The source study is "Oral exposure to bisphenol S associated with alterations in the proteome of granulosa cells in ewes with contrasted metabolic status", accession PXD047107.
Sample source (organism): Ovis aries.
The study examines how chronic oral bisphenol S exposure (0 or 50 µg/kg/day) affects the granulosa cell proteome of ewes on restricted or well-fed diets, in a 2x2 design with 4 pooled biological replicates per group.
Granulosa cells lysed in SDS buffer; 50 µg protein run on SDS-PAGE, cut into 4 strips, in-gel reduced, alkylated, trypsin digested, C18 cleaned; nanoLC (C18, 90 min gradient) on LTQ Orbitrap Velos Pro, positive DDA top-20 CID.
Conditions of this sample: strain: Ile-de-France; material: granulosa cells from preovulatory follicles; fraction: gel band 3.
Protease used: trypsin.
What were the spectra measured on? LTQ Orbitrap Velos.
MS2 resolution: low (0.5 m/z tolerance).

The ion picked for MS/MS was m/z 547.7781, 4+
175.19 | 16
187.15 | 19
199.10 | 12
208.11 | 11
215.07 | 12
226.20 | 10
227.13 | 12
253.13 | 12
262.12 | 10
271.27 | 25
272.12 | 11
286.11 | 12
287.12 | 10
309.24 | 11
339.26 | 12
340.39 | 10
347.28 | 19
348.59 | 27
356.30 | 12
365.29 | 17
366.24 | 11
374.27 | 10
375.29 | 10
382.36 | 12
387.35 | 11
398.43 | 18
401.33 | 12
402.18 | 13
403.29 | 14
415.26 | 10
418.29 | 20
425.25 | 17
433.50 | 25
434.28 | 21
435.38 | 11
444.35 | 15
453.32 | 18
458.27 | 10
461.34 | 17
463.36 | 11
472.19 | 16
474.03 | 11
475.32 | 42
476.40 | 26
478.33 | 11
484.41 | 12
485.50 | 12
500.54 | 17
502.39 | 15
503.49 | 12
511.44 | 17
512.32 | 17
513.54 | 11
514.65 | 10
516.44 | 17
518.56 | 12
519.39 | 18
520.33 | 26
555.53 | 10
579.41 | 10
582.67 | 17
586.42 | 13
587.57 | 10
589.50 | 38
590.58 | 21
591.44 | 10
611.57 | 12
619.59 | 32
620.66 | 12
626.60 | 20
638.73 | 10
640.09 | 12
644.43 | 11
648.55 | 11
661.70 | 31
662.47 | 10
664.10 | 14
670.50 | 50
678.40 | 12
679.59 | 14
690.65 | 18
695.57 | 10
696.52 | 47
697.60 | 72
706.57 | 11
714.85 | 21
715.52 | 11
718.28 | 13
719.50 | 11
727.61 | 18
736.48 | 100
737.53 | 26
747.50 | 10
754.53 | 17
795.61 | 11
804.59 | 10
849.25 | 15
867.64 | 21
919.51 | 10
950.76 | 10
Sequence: TWRDHVAAWDTIFNKAEK
Conf.: very high, 99%
PTMs: none
Precursor error: -1.3 ppm
Matched intensity: 31%
Backbone bonds with an ion: 9 of 17
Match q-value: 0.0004
Neutral mass: 2187.083 Da
Residues the ladder does not order: T1-R3, D4-V6, W9-D10, A16-K18
Peak assignments:
m/z 347.28: y3 +AEK
m/z 475.32: y4 +K
m/z 589.50: y5 +N
m/z 736.48: y6 +F
m/z 626.60: y10++
m/z 697.60: y12++ +AA
m/z 444.35: b3 +TWR
m/z 398.43: b6++ +DHV
m/z 619.59: b10++
m/z 670.50: b11++ +T
m/z 678.40: b5-H2O
m/z 919.51: b8-H2O
m/z 661.70: y11++ or b11-H2O++
m/z 696.52: b5 or y17+++
m/z 737.53: y6 M+1